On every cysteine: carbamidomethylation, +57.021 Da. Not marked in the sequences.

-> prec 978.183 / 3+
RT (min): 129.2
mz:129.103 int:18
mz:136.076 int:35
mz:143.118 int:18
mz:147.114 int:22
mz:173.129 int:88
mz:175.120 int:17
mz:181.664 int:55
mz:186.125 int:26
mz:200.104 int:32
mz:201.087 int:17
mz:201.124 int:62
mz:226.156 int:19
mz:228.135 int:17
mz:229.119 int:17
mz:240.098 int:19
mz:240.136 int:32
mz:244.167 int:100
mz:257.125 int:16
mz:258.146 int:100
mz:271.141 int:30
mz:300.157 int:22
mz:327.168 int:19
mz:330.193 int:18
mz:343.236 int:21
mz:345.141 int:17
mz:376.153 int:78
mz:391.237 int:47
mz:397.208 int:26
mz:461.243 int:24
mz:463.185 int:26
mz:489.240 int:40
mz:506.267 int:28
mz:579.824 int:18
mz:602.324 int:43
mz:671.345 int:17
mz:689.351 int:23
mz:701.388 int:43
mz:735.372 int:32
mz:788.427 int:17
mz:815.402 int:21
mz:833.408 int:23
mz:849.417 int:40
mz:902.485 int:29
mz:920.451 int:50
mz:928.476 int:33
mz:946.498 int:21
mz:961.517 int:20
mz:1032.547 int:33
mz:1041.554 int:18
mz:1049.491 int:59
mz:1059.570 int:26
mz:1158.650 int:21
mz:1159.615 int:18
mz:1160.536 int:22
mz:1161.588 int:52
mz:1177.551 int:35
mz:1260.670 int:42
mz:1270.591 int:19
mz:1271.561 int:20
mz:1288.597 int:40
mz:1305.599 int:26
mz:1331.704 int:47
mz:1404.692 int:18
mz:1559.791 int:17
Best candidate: SLGLSPYDILVVASLVQQEANTQDFPK [confident]
PTMs: none
Chemical formula: C132H210N32O43
Theoretical neutral mass: 2931.5230 Da
Share of listed intensity explained: 65%
Cleavages seen: 16 of 26
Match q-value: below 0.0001
Organism: Mycobacterium tuberculosis
Measured neutral mass: 2931.527 Da
Peak assignments: 258.15 -> b3, 244.17 -> y2, 173.13 -> a2, 376.15 -> internal PYD, 201.12 -> b2, 1049.49 -> y9, 920.45 -> y8, 391.24 -> y3, 701.39 -> internal PYDILV, 602.32 -> internal PYDIL, 1288.60 -> y11-NH3, 849.42 -> y7, 489.24 -> y4-NH3, 136.08 -> Imm-Y, 1177.55 -> y10, 928.48 -> b9-H2O, 735.37 -> y6, 240.14 -> b3-H2O, 506.27 -> y4, 463.19 -> internal SPYD, 1059.57 -> b10, 461.24 -> internal LSPY, 833.41 -> b8, 1160.54 -> y10-NH3, 147.11 -> y1, 946.50 -> b9, 1158.65 -> b11, 815.40 -> b8-H2O, 226.16 -> y2-H2O, 129.10 -> y1-H2O, 1404.69 -> y12, 228.14 -> internal VQ, 345.14 -> internal TQD, 201.09 -> internal EA, 229.12 -> internal DI, 257.13 -> internal QQ

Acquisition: Material from Mycobacterium tuberculosis H37Rv was analysed. Enzymatic digestion was performed using trypsin. Acquisition was done on Orbitrap Eclipse.